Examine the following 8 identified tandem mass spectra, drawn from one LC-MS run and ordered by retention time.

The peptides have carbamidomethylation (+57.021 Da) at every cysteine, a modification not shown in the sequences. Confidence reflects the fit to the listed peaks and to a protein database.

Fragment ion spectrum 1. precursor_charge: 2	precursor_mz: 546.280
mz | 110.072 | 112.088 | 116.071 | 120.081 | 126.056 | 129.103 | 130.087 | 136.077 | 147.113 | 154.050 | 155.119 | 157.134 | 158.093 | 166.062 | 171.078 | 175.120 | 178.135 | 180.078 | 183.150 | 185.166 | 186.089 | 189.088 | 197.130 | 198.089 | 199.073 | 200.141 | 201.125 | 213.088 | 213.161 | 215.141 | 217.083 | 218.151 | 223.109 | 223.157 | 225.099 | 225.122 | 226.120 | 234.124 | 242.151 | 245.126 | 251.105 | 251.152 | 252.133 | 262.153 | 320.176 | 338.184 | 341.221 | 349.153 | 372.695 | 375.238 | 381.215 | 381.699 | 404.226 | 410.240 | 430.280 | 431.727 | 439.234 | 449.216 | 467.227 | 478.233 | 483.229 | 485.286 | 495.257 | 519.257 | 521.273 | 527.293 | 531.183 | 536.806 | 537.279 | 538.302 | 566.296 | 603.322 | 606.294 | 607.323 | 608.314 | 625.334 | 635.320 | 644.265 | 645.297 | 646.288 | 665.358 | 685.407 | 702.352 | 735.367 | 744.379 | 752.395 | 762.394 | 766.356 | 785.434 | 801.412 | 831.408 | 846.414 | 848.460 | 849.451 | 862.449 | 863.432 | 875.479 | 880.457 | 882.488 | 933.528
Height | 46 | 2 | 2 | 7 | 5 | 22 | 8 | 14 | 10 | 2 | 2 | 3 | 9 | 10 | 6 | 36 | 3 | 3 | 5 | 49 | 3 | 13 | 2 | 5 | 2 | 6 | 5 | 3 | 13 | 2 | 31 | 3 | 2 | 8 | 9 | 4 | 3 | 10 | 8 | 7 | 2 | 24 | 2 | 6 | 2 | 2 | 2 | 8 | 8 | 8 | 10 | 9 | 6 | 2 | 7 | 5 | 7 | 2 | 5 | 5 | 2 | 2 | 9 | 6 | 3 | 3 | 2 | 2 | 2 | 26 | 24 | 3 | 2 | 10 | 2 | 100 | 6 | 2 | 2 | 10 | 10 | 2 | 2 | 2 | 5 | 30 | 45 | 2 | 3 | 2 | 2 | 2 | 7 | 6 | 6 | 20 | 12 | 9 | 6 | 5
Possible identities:
1) SELHSYLSR: 0.99
Intensity explained: 51%
Peak labels:
H immonium 110.072
R-NH3 immonium 112.088
Y immonium 136.077
y1-NH3 158.093
y1 175.120
a2 189.088
b2-H2O 199.073
internal LS 201.125
b2 217.083
internal SY-CO 223.109
internal LH-CO 223.157
internal HS 225.099
y2-NH3 245.126
internal SY 251.105
internal LH 251.152
y2 262.153
internal LHS-H2O 320.176
internal LHS 338.184
y6-H2O^2 372.695
y3 375.238
y6^2 381.699
a4 439.234
b4-H2O 449.216
b4 467.227
y4-NH3 521.273
parent-H2O^2 537.279
y4 538.302
y5-H2O 607.323
y5 625.334
y6-H2O 744.379
y6 762.394
y7 875.479

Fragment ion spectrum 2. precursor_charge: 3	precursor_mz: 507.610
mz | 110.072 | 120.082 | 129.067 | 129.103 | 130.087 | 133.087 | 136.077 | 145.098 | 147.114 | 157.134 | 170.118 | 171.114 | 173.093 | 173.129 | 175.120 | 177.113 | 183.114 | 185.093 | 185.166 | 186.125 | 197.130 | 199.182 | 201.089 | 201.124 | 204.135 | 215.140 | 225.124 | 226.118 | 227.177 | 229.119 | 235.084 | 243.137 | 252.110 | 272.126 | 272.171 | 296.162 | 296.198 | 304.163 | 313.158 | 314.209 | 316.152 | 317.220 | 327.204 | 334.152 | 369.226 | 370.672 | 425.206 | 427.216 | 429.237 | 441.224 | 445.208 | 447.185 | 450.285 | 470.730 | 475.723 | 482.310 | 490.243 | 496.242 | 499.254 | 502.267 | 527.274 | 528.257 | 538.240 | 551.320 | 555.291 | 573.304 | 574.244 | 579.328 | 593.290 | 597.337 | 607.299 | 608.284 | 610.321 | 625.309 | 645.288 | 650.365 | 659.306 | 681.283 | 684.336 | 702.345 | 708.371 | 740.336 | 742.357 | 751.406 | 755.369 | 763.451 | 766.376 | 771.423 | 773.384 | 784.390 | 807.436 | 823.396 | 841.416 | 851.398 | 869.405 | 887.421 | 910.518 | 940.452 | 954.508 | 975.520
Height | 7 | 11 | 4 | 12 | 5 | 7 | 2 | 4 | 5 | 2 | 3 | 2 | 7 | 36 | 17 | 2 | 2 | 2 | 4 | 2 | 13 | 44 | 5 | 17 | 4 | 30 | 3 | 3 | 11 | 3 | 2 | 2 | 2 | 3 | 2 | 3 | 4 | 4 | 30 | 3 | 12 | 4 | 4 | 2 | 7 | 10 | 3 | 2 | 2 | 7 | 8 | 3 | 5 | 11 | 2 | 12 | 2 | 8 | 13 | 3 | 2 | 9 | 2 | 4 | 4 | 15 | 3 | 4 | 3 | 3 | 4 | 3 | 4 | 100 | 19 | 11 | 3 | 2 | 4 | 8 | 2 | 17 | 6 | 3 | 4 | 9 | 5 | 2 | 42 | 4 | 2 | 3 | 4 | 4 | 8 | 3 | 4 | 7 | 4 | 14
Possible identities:
1) [Acetyl]-RRLLSLDPSHER: 0.90
Intensity explained: 32%
Peak labels:
H immonium 110.072
y1 175.120
internal LLS-H2O 296.198
y2 304.163
y5^2 313.158
internal LLS 314.209
internal SLD 316.152
y6^2 370.672
y7^2 427.216
internal LSLD 429.237
y3 441.224
y8^2 470.730
y9^2 527.274
y4 528.257
y5-H2O 607.299
y5-NH3 608.284
y5 625.309
y6 740.336
y8 940.452

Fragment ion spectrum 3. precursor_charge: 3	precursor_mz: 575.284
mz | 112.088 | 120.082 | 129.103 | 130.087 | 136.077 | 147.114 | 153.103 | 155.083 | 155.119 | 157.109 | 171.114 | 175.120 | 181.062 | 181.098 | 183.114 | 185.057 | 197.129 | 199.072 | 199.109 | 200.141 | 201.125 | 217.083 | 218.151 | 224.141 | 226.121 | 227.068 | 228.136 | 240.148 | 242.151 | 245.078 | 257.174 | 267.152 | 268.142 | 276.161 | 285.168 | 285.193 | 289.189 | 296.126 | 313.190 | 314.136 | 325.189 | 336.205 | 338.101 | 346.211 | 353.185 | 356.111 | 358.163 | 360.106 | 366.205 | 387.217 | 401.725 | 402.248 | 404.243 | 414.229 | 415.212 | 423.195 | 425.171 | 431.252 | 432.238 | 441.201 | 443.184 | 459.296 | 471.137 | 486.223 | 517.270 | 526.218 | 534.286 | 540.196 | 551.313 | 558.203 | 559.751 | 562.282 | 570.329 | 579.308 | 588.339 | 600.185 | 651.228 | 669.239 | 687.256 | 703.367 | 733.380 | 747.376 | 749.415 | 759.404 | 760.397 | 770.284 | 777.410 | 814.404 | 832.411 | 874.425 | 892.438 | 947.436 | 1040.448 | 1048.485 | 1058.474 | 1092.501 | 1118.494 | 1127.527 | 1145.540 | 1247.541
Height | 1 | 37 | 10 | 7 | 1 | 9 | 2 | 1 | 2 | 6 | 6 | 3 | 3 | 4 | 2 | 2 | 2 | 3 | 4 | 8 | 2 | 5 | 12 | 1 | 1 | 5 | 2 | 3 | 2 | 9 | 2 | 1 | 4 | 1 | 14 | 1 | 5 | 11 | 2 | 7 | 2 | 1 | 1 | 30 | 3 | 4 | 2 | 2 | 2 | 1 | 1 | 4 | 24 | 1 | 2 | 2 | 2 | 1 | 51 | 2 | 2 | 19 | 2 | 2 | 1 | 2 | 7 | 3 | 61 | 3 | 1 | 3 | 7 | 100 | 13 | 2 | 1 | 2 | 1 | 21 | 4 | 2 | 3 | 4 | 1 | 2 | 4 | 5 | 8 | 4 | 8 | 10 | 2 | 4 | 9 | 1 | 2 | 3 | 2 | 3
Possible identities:
1) RQFFPTDEDEIGAAK: 0.99
Intensity explained: 84%
Peak labels:
R-NH3 immonium 112.088
F immonium 120.082
y1-H2O 129.103
y1-NH3 130.087
y1 147.114
internal IG 171.114
internal PT-H2O 181.098
internal TD-H2O 199.072
internal PT 199.109
y2-H2O 200.141
y2-NH3 201.125
internal TD 217.083
y2 218.151
internal DE-H2O 227.068
internal IGA 242.151
internal DE 245.078
a2 257.174
b2-NH3 268.142
b2 285.168
y3 289.189
internal PTD-H2O 296.126
internal IGAA 313.190
internal PTD 314.136
y4 346.211
internal DEI 358.163
internal DED 360.106
a3 404.243
b3-H2O 414.229
b3-NH3 415.212
b3 432.238
internal PTDE 443.184
y5 459.296
a4 551.313
b9-H2O^2 559.751
b4-NH3 562.282
y6-H2O 570.329
b4 579.308
y6 588.339
internal PTDEDE 687.256
y7 703.367
a6 749.415
b6-H2O 759.404
b6 777.410
y8-H2O 814.404
y8 832.411
b7-H2O 874.425
b7 892.438
y9 947.436
y10 1048.485
b9-H2O 1118.494
y11-H2O 1127.527
y11 1145.540
b10-H2O 1247.541

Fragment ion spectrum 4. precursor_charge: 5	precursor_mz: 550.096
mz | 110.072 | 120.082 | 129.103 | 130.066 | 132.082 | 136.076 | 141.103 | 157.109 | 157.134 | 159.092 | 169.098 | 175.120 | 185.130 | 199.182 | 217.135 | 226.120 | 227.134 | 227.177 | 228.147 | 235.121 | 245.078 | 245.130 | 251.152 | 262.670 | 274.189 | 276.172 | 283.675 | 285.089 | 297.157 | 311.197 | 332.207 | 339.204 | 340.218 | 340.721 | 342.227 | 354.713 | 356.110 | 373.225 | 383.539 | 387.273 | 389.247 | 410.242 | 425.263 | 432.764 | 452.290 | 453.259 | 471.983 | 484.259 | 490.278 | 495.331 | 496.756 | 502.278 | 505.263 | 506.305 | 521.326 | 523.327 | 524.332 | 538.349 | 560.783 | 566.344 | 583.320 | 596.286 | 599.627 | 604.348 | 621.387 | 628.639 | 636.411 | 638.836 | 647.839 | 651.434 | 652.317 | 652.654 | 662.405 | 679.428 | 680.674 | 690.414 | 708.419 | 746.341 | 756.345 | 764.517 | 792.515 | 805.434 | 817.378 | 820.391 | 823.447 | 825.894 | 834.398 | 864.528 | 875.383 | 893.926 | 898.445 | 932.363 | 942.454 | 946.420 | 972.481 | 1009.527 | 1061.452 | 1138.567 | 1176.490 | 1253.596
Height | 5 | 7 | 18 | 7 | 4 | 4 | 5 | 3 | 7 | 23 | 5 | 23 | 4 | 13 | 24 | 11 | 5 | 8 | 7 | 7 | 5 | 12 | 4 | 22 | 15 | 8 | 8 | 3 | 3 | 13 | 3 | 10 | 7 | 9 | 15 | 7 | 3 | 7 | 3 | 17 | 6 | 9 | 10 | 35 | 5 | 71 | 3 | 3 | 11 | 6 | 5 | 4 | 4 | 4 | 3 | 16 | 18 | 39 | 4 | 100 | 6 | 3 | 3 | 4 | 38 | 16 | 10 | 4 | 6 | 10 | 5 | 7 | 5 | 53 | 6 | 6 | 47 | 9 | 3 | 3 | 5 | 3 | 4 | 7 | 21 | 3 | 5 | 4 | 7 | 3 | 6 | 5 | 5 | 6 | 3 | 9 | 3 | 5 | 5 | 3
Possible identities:
1) RAPQLLIAPFKEEDEWDSPHIVR: 0.99
Intensity explained: 77%
Peak labels:
H immonium 110.072
F immonium 120.082
internal AP-CO 141.103
y1-H2O 157.109
internal IA-CO 157.134
W immonium 159.092
internal AP 169.098
y1 175.120
internal IA 185.130
internal LL-CO 199.182
internal PF-CO 217.135
internal PQ 226.120
b4^2 227.134
internal LL 227.177
b2 228.147
internal PH 235.121
internal ED 245.078
internal PF 245.130
internal HI 251.152
y4^2 262.670
y2 274.189
internal FK 276.172
b5^2 283.675
internal APQ 297.157
y5^2 311.197
internal PQL 339.204
b6^2 340.218
y6^2 354.713
internal PFK 373.225
y3 387.273
internal APQL 410.242
a4 425.263
internal PQLL 452.290
b4 453.259
y8-NH3^2 496.756
y8^2 505.263
y4 524.332
a5 538.349
y9-H2O^2 560.783
b5 566.344
y14^3 596.286
y5 621.387
y15^3 628.639
internal PQLLIA 636.411
a6 651.434
y16^3 652.317
y16^3 isotope 652.654
b6-NH3 662.405
b6 679.428
y6-H2O 690.414
y6 708.419
internal PFKEED 746.341
y12^2 756.345
a7 764.517
b7 792.515
y7-H2O 805.434
y13^2 820.391
y7 823.447
y14^2 893.926
y15^2 942.454
y8 1009.527
y9 1138.567
y10 1253.596

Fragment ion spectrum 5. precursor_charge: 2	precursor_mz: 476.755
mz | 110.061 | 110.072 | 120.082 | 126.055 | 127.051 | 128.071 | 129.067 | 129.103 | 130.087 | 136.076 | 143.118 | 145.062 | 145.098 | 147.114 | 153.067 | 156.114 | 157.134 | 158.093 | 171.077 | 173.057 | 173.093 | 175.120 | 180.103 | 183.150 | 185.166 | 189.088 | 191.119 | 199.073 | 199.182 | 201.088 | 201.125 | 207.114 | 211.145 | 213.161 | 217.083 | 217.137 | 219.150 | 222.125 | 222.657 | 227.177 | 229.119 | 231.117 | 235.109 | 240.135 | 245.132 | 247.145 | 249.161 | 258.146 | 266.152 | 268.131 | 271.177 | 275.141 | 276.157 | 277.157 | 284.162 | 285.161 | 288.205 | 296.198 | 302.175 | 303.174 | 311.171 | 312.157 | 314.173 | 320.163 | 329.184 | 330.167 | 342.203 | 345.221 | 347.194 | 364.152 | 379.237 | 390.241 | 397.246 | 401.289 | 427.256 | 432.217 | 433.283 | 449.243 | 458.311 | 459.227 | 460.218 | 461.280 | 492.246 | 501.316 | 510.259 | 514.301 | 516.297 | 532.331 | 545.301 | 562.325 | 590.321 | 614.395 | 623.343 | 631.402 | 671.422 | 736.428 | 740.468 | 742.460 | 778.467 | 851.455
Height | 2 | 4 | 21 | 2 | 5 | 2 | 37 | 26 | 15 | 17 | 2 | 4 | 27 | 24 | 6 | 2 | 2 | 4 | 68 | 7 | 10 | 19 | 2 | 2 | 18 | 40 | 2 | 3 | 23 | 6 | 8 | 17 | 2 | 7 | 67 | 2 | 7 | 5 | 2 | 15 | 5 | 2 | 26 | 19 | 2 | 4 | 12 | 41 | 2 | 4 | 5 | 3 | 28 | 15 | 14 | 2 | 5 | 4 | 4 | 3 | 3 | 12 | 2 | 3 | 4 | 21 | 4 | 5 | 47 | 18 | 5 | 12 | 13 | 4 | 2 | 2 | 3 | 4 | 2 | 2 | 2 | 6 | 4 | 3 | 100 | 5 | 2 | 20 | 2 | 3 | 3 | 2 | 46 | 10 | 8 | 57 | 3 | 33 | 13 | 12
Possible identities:
1) TDLIYAEK: 0.99
Intensity explained: 60%
Peak labels:
y1-H2O 129.103
y1-NH3 130.087
Y immonium 136.076
y1 147.114
internal AE-CO 173.093
a2 189.088
b2-H2O 199.073
internal LI-CO 199.182
internal AE 201.088
internal DL-CO 201.125
internal YA-CO 207.114
b2 217.083
internal LI 227.177
internal DL 229.119
internal YA 235.109
internal IY-CO 249.161
y2-H2O 258.146
y2 276.157
internal IY 277.157
a3 302.175
b3-H2O 312.157
y3-H2O 329.184
b3 330.167
internal DLI 342.203
y3 347.194
internal YAE 364.152
internal LIY 390.241
internal LIYA 461.280
y4-H2O 492.246
y4 510.259
y5 623.343
y6 736.428
y7 851.455

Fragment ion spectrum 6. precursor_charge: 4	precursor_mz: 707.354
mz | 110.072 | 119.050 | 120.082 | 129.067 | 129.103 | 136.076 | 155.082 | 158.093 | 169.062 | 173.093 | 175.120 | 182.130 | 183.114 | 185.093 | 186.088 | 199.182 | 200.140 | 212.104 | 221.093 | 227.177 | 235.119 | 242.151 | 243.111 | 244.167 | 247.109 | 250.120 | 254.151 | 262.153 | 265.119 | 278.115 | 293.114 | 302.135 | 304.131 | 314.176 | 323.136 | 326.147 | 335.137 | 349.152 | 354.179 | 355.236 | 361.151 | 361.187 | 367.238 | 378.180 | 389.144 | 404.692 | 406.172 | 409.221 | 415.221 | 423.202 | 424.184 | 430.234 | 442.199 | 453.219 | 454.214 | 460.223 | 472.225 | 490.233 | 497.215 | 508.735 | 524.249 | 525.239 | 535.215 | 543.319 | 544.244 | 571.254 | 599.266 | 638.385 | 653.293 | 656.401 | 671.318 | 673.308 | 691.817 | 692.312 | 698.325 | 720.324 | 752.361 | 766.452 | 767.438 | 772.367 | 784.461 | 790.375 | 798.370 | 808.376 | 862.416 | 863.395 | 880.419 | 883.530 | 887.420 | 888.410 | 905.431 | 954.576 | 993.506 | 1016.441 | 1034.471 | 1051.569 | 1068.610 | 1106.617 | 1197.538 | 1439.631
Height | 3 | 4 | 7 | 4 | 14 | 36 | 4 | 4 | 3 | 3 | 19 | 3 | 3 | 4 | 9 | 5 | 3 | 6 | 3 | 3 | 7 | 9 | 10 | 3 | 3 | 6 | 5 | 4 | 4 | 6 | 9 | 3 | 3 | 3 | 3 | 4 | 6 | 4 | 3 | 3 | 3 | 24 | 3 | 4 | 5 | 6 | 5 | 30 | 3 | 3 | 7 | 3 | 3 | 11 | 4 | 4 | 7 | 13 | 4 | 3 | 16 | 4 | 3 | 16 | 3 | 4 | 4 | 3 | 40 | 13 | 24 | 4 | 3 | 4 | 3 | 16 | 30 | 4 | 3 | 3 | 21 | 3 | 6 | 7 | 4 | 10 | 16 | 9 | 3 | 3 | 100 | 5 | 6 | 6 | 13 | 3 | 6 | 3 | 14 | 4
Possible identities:
1) KTAELLQVANYGVGGQYEPHFDFSR: 0.98
Intensity explained: 64%
Peak labels:
H immonium 110.072
F immonium 120.082
Y immonium 136.076
internal TA-H2O 155.082
y1-NH3 158.093
internal TA 173.093
y1 175.120
internal AN 186.088
internal LL-CO 199.182
internal YG 221.093
internal LL 227.177
internal PH 235.119
internal LQ 242.151
internal GGQ 243.111
internal NY-CO 250.120
y2 262.153
internal YE-CO 265.119
internal NY 278.115
internal YE 293.114
internal TAE 302.135
internal NYG 335.137
internal ANY 349.152
internal LLQ 355.236
y6^2 404.692
internal ANYG 406.172
y3 409.221
internal TAEL 415.221
b4 430.234
y7^2 453.219
internal PHFD 497.215
y8-H2O^2 508.735
y4 524.249
b5 543.319
b6-H2O 638.385
b6 656.401
y5 671.318
y11^2 691.817
y11^2 isotope 692.312
y12^2 720.324
b7-H2O 766.452
b7-NH3 767.438
b7 784.461
y6-H2O 790.375
y14^2 798.370
y6 808.376
b8 883.530
y7-H2O 887.420
y7-NH3 888.410
y7 905.431
b9 954.576
y8 1034.471
b10 1068.610
y9 1197.538
y12 1439.631

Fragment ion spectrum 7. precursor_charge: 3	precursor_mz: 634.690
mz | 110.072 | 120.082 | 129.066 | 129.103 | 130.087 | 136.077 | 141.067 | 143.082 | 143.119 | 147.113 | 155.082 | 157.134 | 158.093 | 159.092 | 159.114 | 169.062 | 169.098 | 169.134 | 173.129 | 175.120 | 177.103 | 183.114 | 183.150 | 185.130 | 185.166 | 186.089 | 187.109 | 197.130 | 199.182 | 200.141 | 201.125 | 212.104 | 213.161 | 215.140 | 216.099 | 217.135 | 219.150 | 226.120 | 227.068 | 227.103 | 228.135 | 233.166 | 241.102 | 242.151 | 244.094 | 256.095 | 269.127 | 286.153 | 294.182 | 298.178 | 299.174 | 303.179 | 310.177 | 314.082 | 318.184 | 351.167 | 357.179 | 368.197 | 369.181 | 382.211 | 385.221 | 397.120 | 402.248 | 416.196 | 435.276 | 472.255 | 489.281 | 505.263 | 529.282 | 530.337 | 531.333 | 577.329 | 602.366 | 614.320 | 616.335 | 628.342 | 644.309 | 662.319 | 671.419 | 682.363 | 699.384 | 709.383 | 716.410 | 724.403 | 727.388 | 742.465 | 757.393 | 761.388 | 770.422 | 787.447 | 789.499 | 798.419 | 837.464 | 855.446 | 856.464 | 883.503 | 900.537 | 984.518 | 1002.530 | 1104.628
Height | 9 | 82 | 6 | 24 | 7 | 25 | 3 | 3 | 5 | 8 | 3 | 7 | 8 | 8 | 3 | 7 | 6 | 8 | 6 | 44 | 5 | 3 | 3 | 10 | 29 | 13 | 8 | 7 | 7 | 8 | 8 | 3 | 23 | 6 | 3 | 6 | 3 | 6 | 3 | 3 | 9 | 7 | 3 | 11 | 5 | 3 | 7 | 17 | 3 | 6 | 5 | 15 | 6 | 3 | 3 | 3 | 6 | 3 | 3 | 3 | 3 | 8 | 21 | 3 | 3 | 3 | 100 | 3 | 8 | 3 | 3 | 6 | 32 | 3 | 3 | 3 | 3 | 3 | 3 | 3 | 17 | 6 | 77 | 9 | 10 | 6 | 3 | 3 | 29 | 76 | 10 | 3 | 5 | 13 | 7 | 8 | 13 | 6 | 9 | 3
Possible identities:
1) LVLQDSAAGFIANLSVQR: 0.99
Intensity explained: 69%
Peak labels:
F immonium 120.082
internal AG 129.066
internal AA 143.082
internal IA-CO 157.134
y1-NH3 158.093
internal SV-CO 159.114
internal SV-H2O 169.098
internal LS-CO 173.129
y1 175.120
internal LS-H2O 183.114
internal IA 185.130
a2 185.166
internal AN 186.089
internal SV 187.109
internal NL-CO 200.141
internal LS 201.125
b2 213.161
internal QD-CO 216.099
internal NL 228.135
internal LQ 242.151
internal QD 244.094
y2-NH3 286.153
internal IAN 299.174
y2 303.179
internal GFI 318.184
internal LQD 357.179
y3-NH3 385.221
y3 402.248
y4-NH3 472.255
y4 489.281
y5 602.366
y6-NH3 699.384
y6 716.410
y7-NH3 770.422
y7 787.447
y8-NH3 883.503
y8 900.537
b10-H2O 984.518
b10 1002.530
y10 1104.628

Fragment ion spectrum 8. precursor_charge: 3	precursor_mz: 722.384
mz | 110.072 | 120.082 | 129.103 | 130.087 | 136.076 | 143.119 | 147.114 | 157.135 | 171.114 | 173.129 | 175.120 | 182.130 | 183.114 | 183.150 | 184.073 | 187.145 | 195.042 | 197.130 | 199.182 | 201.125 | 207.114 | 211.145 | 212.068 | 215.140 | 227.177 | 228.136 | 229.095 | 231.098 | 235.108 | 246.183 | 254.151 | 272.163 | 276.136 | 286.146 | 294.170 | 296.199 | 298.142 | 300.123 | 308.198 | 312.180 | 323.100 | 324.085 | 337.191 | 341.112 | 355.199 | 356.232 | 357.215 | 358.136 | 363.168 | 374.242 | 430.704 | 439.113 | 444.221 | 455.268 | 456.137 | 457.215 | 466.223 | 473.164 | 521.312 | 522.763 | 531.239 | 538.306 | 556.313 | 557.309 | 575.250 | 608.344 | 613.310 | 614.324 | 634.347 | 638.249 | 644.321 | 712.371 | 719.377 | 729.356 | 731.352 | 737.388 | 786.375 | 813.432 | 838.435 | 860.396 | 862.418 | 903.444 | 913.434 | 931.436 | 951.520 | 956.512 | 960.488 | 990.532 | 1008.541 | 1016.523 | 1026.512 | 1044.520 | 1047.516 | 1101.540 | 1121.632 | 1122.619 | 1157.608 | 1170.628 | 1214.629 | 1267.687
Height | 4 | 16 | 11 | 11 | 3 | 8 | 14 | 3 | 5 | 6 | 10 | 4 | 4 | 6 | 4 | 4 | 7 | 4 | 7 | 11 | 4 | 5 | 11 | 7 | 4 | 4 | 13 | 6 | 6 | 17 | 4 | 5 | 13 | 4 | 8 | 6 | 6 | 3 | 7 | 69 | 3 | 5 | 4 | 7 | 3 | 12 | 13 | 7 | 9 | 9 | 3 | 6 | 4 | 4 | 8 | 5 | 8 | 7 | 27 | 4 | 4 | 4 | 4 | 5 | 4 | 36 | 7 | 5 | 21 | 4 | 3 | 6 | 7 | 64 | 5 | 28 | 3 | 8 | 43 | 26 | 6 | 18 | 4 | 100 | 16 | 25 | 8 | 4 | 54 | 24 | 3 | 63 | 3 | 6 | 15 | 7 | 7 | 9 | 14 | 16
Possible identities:
1) REGTIGDMAILGITESFQVK: 0.99
Intensity explained: 66%
Peak labels:
F immonium 120.082
y1-H2O 129.103
y1-NH3 130.087
internal IG-CO 143.119
y1 147.114
internal IG 171.114
internal TI-CO 187.145
internal TI-H2O 197.130
internal IL-CO 199.182
internal SF-CO 207.114
internal TI 215.140
internal IL 227.177
internal QV 228.136
internal TE 231.098
internal SF 235.108
y2 246.183
internal GTI-H2O 254.151
internal GTI 272.163
internal FQ 276.136
y3-H2O 356.232
y3-NH3 357.215
internal SFQ 363.168
y3 374.242
b8^2 430.704
b4 444.221
b9-H2O^2 457.215
b9^2 466.223
y4 521.312
b10^2 522.763
b5 557.309
y5 608.344
b6 614.324
y6-H2O 719.377
b7 729.356
y6 737.388
y7 838.435
b8 860.396
a9 903.444
b9 931.436
y8 951.520
b18^2 960.488
y9-H2O 990.532
y9 1008.541
a10 1016.523
b10-H2O 1026.512
b10 1044.520
y10 1121.632
b11 1157.608
b12 1214.629

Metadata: Taxonomy: Homo sapiens. Peptide fragmentation: HCD.